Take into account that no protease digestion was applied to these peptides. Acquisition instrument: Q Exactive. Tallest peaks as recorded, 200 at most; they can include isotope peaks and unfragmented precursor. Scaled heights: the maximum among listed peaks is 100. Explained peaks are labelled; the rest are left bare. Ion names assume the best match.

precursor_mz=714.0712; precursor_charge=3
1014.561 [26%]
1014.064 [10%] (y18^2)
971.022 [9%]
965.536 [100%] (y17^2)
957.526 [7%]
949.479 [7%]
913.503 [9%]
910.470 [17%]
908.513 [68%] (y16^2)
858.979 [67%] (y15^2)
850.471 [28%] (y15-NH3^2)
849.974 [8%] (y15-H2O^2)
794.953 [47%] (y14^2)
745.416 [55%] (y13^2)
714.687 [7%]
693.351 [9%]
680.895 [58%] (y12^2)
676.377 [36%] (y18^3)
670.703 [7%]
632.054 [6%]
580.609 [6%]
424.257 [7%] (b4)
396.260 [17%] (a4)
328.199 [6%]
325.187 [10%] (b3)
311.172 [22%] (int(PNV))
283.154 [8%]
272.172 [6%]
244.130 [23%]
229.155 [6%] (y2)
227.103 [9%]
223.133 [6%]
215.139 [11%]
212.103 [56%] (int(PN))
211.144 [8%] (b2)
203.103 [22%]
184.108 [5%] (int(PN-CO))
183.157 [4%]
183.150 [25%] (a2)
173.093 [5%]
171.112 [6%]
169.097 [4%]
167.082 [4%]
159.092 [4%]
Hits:
1. LPNVQVEGPTPNRPRKQLP (confidence 0.90)
Modifications: none
Formula: C94H158N30O27
Theoretical neutral mass: 2139.1913 Da
Bonds covered: 8 of 18
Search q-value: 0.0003
Protein: Cytokine receptor common subunit beta (Csf2rb, P26955)
Neutral mass: 2139.192 Da
Order taken from the database: G8-Q17, L18-P19